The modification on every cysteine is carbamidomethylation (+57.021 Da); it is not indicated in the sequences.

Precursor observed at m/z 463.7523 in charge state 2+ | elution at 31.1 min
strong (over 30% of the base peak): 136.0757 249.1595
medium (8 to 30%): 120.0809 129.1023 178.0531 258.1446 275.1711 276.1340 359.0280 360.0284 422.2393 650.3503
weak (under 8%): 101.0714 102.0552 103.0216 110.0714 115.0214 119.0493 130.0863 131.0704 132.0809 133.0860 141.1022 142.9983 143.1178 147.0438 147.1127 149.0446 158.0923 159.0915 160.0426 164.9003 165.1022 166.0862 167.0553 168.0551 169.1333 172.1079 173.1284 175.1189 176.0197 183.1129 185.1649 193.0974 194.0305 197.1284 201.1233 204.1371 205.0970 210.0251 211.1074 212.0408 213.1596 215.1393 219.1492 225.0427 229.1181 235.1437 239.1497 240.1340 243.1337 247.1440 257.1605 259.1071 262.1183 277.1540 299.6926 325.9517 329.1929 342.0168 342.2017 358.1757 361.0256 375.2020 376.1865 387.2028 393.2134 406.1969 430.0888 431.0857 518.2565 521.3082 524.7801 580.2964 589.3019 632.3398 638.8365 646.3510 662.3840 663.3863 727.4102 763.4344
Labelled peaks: 101.0714 -> imm. Q, 102.0552 -> imm. E, 120.0809 -> imm. F, 129.1023 -> y1-H2O+, 130.0863 -> y1-NH3+, 136.0757 -> imm. Y, 147.1127 -> y1+, 201.1233 -> EV-CO internal, 211.1074 -> EV-H2O internal, 215.1393 -> IE-CO internal, 219.1492 -> VF-CO internal, 229.1181 -> EV internal, 243.1337 -> IE internal, 247.1440 -> VF internal, 249.1595 -> a2+, 257.1605 -> y2-H2O+, 258.1446 -> y2-NH3+, 275.1711 -> y2+, 276.1340 -> FQ internal, 277.1540 -> b2+, 342.2017 -> IEV internal, 358.1757 -> EVF-H2O internal, 375.2020 -> VFQ internal, 376.1865 -> EVF internal, 406.1969 -> b3+, 422.2393 -> y3+, 521.3082 -> y4+, 632.3398 -> y5-H2O+, 650.3503 -> y5+, 763.4344 -> y6+
Proposed peptide: YIEVFQK 0.99
Mods: none
Neutral mass: 925.490 Da

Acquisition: The sample under study is from Macrostomum lignano. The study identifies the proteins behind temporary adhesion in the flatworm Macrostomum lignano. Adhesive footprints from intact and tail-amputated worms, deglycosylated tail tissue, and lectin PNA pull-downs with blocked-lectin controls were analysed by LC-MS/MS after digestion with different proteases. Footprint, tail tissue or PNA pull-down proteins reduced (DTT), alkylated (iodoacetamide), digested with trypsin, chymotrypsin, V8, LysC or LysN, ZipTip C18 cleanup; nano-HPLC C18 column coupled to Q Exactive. The sample: strain: DV1; material: adhesive footprints. The proteins were cleaved with trypsin. The spectra come from Q Exactive, and fragmentation was by HCD.